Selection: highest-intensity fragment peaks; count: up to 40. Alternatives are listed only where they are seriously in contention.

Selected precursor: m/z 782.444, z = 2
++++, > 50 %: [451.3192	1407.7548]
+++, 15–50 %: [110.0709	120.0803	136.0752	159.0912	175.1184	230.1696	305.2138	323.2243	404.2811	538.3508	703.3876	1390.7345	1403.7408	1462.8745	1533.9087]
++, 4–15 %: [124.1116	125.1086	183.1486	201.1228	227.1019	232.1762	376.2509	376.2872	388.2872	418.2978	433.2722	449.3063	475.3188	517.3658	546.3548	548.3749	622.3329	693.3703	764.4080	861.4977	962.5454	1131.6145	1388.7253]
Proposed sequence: (tmtpro)-QVSLETWLQR
Estimated confidence: 0.90
Modified residues: a TMTpro tag on the N-terminus; Formula: C64[13C]7H115N17[15N]2O20; Explained intensity: 19%; Backbone bonds with an ion: 4 of 9; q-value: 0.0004; Order taken from the database: V2-E5, W7-Q9
Peak annotations: 159.09 -> W immonium | 175.12 -> y1 | 305.21 -> whole tag | 433.27 -> b1 | 703.39 -> y5 | 861.50 -> b5 | 962.55 -> b6 | 1131.61 -> y9

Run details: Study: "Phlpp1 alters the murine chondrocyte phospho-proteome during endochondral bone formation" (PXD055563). The material is from Mus musculus. Proteins were subjected to digestion with trypsin. The mass spectrometer was Orbitrap Fusion Lumos.